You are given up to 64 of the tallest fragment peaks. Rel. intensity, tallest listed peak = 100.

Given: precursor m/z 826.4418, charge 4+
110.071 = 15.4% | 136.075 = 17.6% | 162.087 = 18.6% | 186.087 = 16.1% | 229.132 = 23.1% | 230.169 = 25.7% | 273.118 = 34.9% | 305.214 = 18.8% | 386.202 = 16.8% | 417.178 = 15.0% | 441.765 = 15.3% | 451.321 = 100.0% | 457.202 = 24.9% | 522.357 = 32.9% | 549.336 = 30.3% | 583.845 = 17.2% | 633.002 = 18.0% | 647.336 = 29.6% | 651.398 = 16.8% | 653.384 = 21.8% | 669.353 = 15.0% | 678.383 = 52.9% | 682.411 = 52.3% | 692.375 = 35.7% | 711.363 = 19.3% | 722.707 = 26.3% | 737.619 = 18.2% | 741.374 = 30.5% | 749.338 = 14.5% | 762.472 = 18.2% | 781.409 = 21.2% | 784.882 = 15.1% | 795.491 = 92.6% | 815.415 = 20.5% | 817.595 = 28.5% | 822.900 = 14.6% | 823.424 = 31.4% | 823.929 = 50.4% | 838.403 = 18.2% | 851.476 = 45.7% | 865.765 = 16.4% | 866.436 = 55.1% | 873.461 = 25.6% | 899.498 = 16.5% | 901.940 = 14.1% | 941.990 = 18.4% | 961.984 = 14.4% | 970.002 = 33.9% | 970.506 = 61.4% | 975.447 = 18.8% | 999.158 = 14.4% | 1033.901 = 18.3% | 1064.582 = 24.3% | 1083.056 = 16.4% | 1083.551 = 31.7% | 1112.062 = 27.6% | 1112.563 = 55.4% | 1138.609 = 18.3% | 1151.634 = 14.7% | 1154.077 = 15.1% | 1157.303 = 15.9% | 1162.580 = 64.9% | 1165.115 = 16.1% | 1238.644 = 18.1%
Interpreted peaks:
- 451.321: y1 +K(+304.21)
- 522.357: y2 +A
- 651.398: y3 +E
- 851.476: y5 +AE
- 1064.582: y8 +GGV
- 1151.634: y9 +S
- 682.411: b3 +(+304.21)-TIY
- 795.491: b4 +I
- 273.118: internal SGQ
- 386.202: internal ISGQ
- 417.178: internal IGMD
- 457.202: internal PSSGQ
- 136.075: imm Y
- 305.214: whole tag
Sequence: (+304.21)-TIYISGQIGMDPSSGQLVSGGVAEEAK(+304.21) - 90%
PTMs: a TMTpro tag on the N-terminus and a TMTpro tag on K27
Chemical formula: C131[13C]14H238N32[15N]4O48S
Precursor error: +0.6 ppm
Matched intensity: 29%
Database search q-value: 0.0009
Measured neutral mass: 3301.738 Da
Stretches of unproven order: T1-Y3, S5-V18, G20-V22, A23-E24

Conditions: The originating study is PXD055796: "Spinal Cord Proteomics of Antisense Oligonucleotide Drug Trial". The origin of the sample is Homo sapiens. Recorded for this sample: run type: fraction series; material: spinal cord tissue; extract: high-pH reversed-phase peptide fraction; fraction: 87. Proteins were subjected to digestion with trypsin. Measured on Orbitrap Astral (HCD).